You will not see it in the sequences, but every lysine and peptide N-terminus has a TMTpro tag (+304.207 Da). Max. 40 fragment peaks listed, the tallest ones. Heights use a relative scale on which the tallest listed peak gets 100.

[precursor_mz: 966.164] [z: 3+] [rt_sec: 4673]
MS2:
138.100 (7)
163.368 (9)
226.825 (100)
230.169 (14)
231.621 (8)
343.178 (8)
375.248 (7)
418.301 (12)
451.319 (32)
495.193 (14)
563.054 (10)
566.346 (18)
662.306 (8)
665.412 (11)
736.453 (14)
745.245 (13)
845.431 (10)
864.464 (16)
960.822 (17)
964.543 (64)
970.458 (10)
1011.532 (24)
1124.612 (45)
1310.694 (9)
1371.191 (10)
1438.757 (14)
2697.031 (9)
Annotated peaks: y1 (451.319) | y2 (566.346) | y3 (665.412) | y4 (736.453) | y6 (964.543) | b1 (418.301) | b5 (864.464) | b6 (1011.532) | b7 (1124.612) | b8 (1310.694) | b9 (1438.757) | b11²⁺ (845.431) | int(HNQD) (495.193)
ID: ITESEFLWQHNQDPMAVDK (confidence 99%)
Modifications: only the fixed ones
Molecular formula: C117[13C]14H200N28[15N]4O39S
Theoretical neutral mass: 2895.4722 Da
Intensity explained: 55%
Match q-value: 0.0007
Measured neutral mass: 2895.470 Da
Order taken from the database: T2-E5, H10-N11, Q12-D13, P14-M15

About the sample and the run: Proteolysis was carried out with trypsin. For these measurements the instrument was Orbitrap Fusion Lumos.